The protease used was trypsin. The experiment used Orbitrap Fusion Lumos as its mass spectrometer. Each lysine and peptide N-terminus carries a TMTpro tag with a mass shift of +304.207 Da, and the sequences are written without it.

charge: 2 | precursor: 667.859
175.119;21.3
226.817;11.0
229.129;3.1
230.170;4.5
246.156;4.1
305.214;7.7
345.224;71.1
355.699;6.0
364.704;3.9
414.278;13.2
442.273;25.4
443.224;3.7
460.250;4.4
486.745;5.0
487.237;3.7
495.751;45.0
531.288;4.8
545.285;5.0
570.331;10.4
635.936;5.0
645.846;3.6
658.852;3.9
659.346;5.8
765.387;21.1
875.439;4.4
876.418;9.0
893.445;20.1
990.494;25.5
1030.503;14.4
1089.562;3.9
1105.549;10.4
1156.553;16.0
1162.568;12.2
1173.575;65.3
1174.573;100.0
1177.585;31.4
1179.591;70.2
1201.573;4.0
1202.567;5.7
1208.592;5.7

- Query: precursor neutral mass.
  Computed: 1333.703 Da. Method: (m/z − 1.00728) × 2.

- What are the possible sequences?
  HQGTFDVAR
Reliability: 99%

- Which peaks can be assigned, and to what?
  345.22 [y3+] | 495.75 [b6++] | 990.49 [b6+] | 442.27 [b1+] | 175.12 [y1+] | 765.39 [y7+] | 893.45 [y8+] | 414.28 [a1+] | 570.33 [b2+] | 876.42 [y8-NH3+] | 305.21 [whole tag] | 355.70 [b4-H2O++] | 659.35 [prec-NH3++] | 545.29 [b7++] | 486.75 [b6-H2O++] | 460.25 [y4+] | 875.44 [y8-H2O+] | 246.16 [y2+] | 658.85 [prec-H2O++] | 364.70 [b4++] | 1089.56 [b7+] | 443.22 [y4-NH3+] | 487.24 [b6-NH3++] | 229.13 [y2-NH3+]